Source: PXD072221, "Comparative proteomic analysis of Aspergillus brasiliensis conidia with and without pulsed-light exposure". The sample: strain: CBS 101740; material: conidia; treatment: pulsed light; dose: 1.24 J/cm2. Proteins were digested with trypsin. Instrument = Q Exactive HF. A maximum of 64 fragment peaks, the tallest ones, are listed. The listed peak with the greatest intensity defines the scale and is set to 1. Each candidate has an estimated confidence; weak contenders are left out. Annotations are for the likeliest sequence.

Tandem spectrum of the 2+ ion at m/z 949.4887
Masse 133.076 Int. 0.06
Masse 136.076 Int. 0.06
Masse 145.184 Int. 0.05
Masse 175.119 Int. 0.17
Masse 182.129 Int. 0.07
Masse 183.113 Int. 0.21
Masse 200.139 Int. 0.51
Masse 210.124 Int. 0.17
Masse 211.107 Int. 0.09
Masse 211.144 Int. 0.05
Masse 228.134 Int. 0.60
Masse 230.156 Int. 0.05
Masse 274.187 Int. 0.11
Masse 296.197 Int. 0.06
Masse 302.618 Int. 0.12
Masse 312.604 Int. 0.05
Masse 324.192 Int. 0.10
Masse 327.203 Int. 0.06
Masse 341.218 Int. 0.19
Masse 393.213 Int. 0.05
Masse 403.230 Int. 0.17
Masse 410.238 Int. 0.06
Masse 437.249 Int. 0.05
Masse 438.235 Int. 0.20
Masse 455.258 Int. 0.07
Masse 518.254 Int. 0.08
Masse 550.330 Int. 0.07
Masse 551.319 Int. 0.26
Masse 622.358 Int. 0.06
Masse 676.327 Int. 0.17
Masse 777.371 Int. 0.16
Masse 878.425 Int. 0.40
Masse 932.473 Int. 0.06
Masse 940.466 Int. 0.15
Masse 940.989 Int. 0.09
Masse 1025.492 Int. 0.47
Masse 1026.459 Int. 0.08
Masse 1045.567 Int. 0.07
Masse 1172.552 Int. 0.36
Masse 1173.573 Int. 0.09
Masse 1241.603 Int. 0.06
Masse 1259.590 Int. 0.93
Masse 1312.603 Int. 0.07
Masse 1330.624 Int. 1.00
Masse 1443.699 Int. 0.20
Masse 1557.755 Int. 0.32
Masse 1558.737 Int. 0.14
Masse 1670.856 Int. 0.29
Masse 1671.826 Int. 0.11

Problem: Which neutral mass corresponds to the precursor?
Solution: Evaluating 2 × (m/z − 1.00728) gives 1896.963 Da.

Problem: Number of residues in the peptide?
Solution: A total of 17 residues.

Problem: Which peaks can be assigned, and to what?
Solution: 175.119: y1 +R; 274.187: y2 +V; 403.230: y3 +E; 518.254: y4 +D; 676.327: y6 +GT; 777.371: y7 +T; 878.425: y8 +T; 1025.492: y9 +F; 1172.552: y10 +F; 1259.590: y11 +S; 1330.624: y12 +A; 1443.699: y13 +L; 1557.755: y14 +N; 1670.856: y15 +L; 228.134: b2 +QV; 341.218: b3 +L; 455.258: b4 +N; 1312.603: y12-H2O; 210.124: b2-H2O; 211.107: b2-NH3; 324.192: b3-NH3; 437.249: b4-H2O; 438.235: b4-NH3; 550.330: b5-H2O; 551.319: b5-NH3; 622.358: b6-NH3; 200.139: a2; 327.203: internal VLN

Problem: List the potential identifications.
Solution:
  QVLNLASFFTTGTDEVR (99%)

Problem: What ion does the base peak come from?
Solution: m/z 1330.624 is assigned as y12, that is, the last 12 residues (ASFFTTGTDEVR), charge 1+.

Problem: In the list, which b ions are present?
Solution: b2, b3 and b4.

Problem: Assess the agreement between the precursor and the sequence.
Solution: Calc. m/z 949.4863, error +2.5 ppm.